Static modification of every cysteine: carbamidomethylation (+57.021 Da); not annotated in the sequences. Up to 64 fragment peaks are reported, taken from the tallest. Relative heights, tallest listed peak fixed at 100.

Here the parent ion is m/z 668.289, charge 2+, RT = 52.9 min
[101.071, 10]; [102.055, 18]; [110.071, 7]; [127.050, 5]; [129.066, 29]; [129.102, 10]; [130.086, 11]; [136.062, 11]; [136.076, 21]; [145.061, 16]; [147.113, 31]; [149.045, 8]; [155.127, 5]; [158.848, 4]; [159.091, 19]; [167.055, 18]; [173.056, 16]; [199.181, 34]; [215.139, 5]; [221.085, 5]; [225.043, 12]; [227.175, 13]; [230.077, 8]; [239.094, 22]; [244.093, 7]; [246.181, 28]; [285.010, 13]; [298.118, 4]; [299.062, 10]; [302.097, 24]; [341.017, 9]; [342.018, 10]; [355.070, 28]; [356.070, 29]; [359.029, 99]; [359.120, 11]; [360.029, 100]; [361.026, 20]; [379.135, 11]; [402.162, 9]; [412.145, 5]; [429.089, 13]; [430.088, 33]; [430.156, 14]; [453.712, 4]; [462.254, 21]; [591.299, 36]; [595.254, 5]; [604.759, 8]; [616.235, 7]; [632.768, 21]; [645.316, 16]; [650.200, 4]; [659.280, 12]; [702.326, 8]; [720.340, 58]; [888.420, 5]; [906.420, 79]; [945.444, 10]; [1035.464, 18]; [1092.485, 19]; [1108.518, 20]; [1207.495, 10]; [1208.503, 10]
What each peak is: a2 = 101.071, imm. E = 102.055, b2 = 129.066, y1-H2O = 129.102, y1-NH3 = 130.086, y1 = 147.113, imm. W = 159.091, internal GDG = 230.077, b3 = 244.093, y2 = 246.181, internal DGE = 302.097, internal GDGE = 359.120, a5 = 402.162, b5-H2O = 412.145, b5 = 430.156, y7 2+ = 453.712, y4 = 462.254, y5 = 591.299, y10-H2O 2+ = 595.254, b6 = 616.235, y11 2+ = 632.768, precursor-H2O 2+ = 659.280, y6-H2O = 702.326, y6 = 720.340, y7 = 906.420, y8 = 1035.464, y9 = 1092.485
Call: AGDGEWEESEVK
Confidence: near certain
Close rivals: none
Modified residues: none
Formula: C56H82N14O24
Intensity explained: 44%
Cleavages seen: 10 of 11
Source protein: Neuroblast differentiation-associated protein AHNAK (AHNAK, Q09666)
Taxon: Homo sapiens
Stretches of unproven order: S9-E10

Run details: The sample material stems from Homo sapiens. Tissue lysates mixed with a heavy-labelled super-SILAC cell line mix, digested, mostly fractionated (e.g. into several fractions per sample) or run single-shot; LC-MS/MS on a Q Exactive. Acquired with HCD fragmentation.